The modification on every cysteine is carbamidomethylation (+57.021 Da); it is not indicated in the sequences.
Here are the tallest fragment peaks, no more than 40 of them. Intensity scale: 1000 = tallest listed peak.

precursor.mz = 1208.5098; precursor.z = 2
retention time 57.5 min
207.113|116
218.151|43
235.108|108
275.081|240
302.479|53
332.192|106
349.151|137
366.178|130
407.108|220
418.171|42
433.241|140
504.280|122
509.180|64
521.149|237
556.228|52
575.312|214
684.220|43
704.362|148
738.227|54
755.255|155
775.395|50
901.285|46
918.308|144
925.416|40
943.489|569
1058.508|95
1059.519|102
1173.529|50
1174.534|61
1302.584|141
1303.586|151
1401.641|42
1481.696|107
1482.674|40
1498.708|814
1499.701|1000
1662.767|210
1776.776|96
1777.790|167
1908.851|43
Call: AYNCMDYPVEDDPAAEAATNAK
ID confidence: secure, 99%
Modified residues: only the fixed ones | Chemical formula: C101H150N26O39S2 | Share of listed intensity explained: 91% | Bond coverage: 18 of 21 | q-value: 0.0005 | Protein: Alpha/beta hydrolase (NMQ05_13850, A0ACD4B417) | Location: 389-410 | Measured neutral mass: 2415.005 Da | Stretches of unproven order: A1-Y2, P13-A14, A21-K22
Peaks accounted for:
207.113|116 a2
218.151|43 y2
235.108|108 b2
275.081|240 int NC
302.479|53 ?
332.192|106 y3
349.151|137 b3
366.178|130 ?
407.108|220 int CMD
418.171|42 ?
433.241|140 y4
504.280|122 y5
509.180|64 b4
521.149|237 int NCMD
556.228|52 int PVEDD
575.312|214 y6
684.220|43 ?
704.362|148 y7
738.227|54 b6-NH3
755.255|155 b6
775.395|50 y8
901.285|46 b7-NH3
918.308|144 b7
925.416|40 ?
943.489|569 y10
1058.508|95 y11
1059.519|102 y11 13C
1173.529|50 y12
1174.534|61 y12 13C
1302.584|141 y13
1303.586|151 y13 13C
1401.641|42 y14
1481.696|107 y15-NH3
1482.674|40 ?
1498.708|814 y15
1499.701|1000 y15 13C
1662.767|210 ?
1776.776|96 y17
1777.790|167 y17 13C
1908.851|43 ?

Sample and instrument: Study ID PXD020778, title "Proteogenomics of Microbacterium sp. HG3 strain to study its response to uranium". The biological material was derived from Microbacterium sp. Recorded for this sample: strain: HG3. Cleavage enzyme: trypsin. The measurements were made on Q Exactive HF.